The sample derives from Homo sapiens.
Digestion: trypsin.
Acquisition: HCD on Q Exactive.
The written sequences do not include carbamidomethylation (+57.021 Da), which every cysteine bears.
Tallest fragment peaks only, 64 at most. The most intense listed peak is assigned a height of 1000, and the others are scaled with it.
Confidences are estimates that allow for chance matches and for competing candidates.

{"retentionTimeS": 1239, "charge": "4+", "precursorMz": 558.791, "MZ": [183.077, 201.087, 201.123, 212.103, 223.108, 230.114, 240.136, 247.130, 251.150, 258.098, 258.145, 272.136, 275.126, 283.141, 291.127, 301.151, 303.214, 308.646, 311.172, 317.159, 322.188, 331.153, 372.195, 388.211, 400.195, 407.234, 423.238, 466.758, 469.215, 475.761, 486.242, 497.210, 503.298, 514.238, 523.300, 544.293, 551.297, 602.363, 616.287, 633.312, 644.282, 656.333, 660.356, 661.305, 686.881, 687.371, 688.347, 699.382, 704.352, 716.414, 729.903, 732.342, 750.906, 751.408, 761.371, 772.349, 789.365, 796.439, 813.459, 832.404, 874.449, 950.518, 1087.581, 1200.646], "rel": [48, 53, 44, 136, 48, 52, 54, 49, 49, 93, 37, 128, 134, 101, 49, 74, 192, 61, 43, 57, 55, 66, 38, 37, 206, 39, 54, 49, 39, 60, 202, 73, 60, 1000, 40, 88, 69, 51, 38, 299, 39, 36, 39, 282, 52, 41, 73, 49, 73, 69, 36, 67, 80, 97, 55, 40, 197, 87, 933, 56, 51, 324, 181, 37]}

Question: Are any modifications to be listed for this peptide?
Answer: No, none.

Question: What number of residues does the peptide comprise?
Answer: 20 amino acid residues.

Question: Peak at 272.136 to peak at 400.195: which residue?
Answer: The gap equals 128.059 and corresponds to glutamine (Q), which has a residue mass of 128.059.

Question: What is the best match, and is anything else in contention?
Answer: RDQNFAGATAIHHPNVAEKR - confident, 99%

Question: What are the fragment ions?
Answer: int. AE-H2O (183.08), int. AE (201.09), int. PN (212.10), int. GAT (230.11), int. EK-H2O (240.14), int. HH-CO (247.13), int. IH (251.15), int. EK (258.15), b2 (272.14), int. HH (275.13), int. AGAT (301.15), y2 (303.21), int. PNV (311.17), int. AIH (322.19), b5²⁺ (331.15), a3 (372.20), int. IHH (388.21), b3 (400.20), y7²⁺ (407.23), int. TAIH (423.24), y8-H2O²⁺ (466.76), y8²⁺ (475.76), a4 (486.24), b4-NH3 (497.21), y4 (503.30), b4 (514.24), y9²⁺ (544.29), y5 (602.36), b12-NH3²⁺ (633.31), b5-NH3 (644.28), b5 (661.31), y12²⁺ (686.88), y6-NH3 (699.38), a6 (704.35), y6 (716.41), b6 (732.34), y14²⁺ (750.91), y14²⁺ isotope (751.41), a7 (761.37), b7 (789.37), y7-NH3 (796.44), y7 (813.46), y8 (950.52), y9 (1087.58)

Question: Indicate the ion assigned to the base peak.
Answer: The signal at m/z 514.238 corresponds to b4, namely the first 4 residues (RDQN), charge 1+.

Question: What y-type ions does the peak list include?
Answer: y2, y4, y5, y6, y7, y8, y9, y12 and y14.

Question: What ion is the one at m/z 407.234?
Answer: m/z 407.234 represents y7²⁺, namely the last 7 residues (PNVAEKR), charge 2+.

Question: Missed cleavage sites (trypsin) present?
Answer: Missed cleavages: 2; C-terminal to R1 and K19.